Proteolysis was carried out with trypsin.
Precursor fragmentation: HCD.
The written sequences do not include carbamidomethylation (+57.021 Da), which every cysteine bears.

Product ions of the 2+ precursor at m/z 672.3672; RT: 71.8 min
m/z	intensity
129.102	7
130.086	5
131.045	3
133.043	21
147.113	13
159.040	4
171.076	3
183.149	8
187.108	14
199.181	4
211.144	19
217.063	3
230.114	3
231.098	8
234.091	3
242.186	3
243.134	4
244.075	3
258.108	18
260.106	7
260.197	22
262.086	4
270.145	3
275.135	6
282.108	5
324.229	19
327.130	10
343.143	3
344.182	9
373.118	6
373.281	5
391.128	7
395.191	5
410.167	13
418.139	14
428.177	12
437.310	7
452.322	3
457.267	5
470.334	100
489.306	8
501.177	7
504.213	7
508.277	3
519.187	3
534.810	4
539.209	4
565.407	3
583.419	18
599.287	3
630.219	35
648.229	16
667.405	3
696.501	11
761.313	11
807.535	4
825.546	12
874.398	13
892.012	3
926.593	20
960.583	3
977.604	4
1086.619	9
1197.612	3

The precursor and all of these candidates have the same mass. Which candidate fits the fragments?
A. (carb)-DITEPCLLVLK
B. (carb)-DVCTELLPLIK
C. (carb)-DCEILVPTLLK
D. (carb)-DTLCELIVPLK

Choice B ((carb)-DVCTELLPLIK). b and y ions with a match: 4 for A, 17 for B, 5 for C and 4 for D.

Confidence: 0.99
Peak assignments: {"129.102": "y1-H2O", "130.086": "y1-NH3", "131.045": "a1", "133.043": "imm C(cam)", "147.113": "y1", "159.040": "b1", "183.149": "internal LP-CO", "211.144": "internal LP", "230.114": "a2", "231.098": "internal TE", "234.091": "internal CT-CO", "242.186": "y2-H2O", "243.134": "internal EL", "244.075": "internal CT-H2O", "258.108": "b2", "260.106": "internal VC", "260.197": "y2", "262.086": "internal CT", "324.229": "internal LLP", "344.182": "internal TEL", "373.118": "internal CTE-H2O", "373.281": "y3", "391.128": "internal CTE", "418.139": "b3", "437.310": "internal LLPL", "452.322": "y4-H2O", "457.267": "internal TELL", "470.334": "y4", "501.177": "b4-H2O", "504.213": "internal CTEL", "519.187": "b4", "534.810": "y9-H2O(2+)", "583.419": "y5", "630.219": "b5-H2O", "648.229": "b5", "696.501": "y6", "761.313": "b6", "807.535": "y7-H2O", "825.546": "y7", "874.398": "b7", "926.593": "y8", "1086.619": "y9", "1197.612": "b10"}